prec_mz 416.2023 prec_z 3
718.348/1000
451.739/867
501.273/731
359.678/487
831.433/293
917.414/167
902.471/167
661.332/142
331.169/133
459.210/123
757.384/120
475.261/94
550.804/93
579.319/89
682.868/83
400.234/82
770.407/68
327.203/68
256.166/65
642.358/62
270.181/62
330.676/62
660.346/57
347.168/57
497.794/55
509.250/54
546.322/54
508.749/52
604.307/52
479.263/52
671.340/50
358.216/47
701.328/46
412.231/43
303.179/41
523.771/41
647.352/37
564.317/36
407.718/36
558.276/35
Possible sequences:
  MVVC(+57.02)DSGHTLK (90%)
Mods: carbamidomethylation on C4 | Elemental formula: C51H87N15O17S2 | Calculated mass: 1245.5846 Da | Matched intensity: 10% | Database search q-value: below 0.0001 | Source protein: Non-ribosomal peptide synthase MxaA (MXAN_4525, Q1D3T0) | Location: 1469-1479
Assigned peaks:
718.348/1000 ?
451.739/867 ?
501.273/731 ?
359.678/487 ?
831.433/293 ?
917.414/167 y8
902.471/167 ?
661.332/142 ?
331.169/133 ?
459.210/123 y8^2+
757.384/120 y7
475.261/94 ?
550.804/93 ?
579.319/89 ?
682.868/83 ?
400.234/82 ?
770.407/68 ?
327.203/68 ?
256.166/65 ?
642.358/62 y6
270.181/62 ?
330.676/62 ?
660.346/57 ?
347.168/57 ?
497.794/55 ?
509.250/54 y9^2+ 13C
546.322/54 ?
508.749/52 y9^2+
604.307/52 ?
479.263/52 ?
671.340/50 ?
358.216/47 ?
701.328/46 ?
412.231/43 ?
303.179/41 ?
523.771/41 ?
647.352/37 ?
564.317/36 ?
407.718/36 ?
558.276/35 y10^2+
Likely co-fragmented peptide: SGVVAIGGEKDGR, charge 3, m/z 415.56; its peaks: y3 347.168, y4 475.261, y5 604.307, y7 718.348, b9 770.407, y8 831.433, y9 902.471

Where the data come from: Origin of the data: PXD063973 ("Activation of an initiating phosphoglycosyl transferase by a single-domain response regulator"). Species of origin: Myxococcus xanthus DK 1622. Recorded for this sample: strain: DK1622 background; material: cells. Enzyme used for proteolysis: trypsin. The instrument was Orbitrap Exploris 480, and the fragmentation method was HCD.